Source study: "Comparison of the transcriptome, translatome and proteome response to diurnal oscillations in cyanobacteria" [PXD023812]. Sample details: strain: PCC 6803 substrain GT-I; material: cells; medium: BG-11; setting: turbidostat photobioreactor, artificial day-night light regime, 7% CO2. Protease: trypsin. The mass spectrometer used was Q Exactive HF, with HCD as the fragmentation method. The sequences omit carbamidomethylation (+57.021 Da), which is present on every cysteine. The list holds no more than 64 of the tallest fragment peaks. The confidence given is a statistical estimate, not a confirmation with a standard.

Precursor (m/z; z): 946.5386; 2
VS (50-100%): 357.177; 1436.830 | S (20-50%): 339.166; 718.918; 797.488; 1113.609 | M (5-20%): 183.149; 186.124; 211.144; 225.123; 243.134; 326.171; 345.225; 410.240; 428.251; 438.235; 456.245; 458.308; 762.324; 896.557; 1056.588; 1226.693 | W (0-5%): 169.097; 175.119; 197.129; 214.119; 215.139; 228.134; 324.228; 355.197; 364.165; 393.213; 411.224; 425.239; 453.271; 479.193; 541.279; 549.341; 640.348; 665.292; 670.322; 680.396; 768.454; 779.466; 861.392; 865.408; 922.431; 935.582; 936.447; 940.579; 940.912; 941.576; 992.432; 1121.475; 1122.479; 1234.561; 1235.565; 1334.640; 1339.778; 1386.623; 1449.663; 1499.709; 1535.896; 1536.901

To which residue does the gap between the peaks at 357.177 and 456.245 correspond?
A residue mass of 99.068, that of valine (V), matches the observed gap of 99.068.

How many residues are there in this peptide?
Number of residues: 17.

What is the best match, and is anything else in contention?
ELNVPLLGCVPLEIGLR (near certain)

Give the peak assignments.
y13 (1436.830) | b3 (357.177) | y10 (1113.609) | b3-18 (339.166) | y7 (797.488) | y13^2 (718.918) | y11 (1226.693) | b4 (456.245) | a4 (428.251) | int(PL) (211.144) | int(PL-28) (183.149) | b2-18 (225.123) | b2 (243.134) | int(NV-28) (186.124) | y9 (1056.588) | y8 (896.557) | y3 (345.225) | b4-18 (438.235) | y4 (458.308) | int(PLL) (324.228) | y12 (1339.778) | a2 (215.139) | int(VP) (197.129) | b7 (779.466) | int(NV) (214.119) | int(PLLGCV) (640.348) | y14^2 (768.454) | y1 (175.119) | int(PLEI) (453.271) | y14+i (1536.901) | int(LN) (228.134) | int(PLLGC) (541.279) | y14 (1535.896)

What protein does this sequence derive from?
Iron-sulfur cluster carrier protein (mrp, P53383), residues 298 to 314.

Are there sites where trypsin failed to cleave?
Missed cleavages: none.

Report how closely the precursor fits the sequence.
The m/z calculates to 946.5373, so the error is +1.3 ppm.